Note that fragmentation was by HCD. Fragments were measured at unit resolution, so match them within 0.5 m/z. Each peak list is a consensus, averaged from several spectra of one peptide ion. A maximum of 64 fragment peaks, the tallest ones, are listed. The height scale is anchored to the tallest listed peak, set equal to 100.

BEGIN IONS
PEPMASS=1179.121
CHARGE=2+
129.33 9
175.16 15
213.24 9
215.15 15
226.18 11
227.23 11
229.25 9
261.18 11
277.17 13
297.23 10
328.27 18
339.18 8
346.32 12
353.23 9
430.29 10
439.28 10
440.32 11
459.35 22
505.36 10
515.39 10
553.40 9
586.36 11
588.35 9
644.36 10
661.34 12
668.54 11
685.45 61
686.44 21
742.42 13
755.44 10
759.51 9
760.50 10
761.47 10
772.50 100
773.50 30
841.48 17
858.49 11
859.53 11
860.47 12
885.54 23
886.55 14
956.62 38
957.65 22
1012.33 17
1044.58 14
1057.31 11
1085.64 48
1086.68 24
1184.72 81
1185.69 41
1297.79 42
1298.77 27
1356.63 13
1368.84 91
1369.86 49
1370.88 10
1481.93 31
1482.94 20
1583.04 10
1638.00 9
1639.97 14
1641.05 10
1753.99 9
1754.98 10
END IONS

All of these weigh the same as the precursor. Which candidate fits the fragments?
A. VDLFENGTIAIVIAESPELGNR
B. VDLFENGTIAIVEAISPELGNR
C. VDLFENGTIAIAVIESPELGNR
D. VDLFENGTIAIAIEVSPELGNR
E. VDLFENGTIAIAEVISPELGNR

VDLFENGTIAIVEAISPELGNR, option B. Matching b and y ions: 16 for A, 18 for B, 15 for C, 15 for D and 16 for E.

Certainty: 0.99
Annotation: y7 (772.50), y13 (1368.84), y11 (1184.72), y6 (685.45), y13 M+1 (1369.86), y10 (1085.64), y12 (1297.79), y11 M+1 (1185.69), y9 (956.62), y14 (1481.93), y7 M+1 (773.50), y12 M+1 (1298.77), y10 M+1 (1086.68), y8 (885.54), y4 (459.35), y9 M+1 (957.65), y6 M+1 (686.44), y14 M+1 (1482.94), b3 (328.27), b2 (215.15), y1 (175.16), y16 (1639.97), y8 M+1 (886.55), y3 (346.32), b8-NH3 (859.53), b8-H2O (858.49), b5-H2O (586.36), y15 (1583.04), y17 M+1 (1754.98), y7-NH3 (755.44), y16 M+1 (1641.05), y5 (588.35), y17 (1753.99)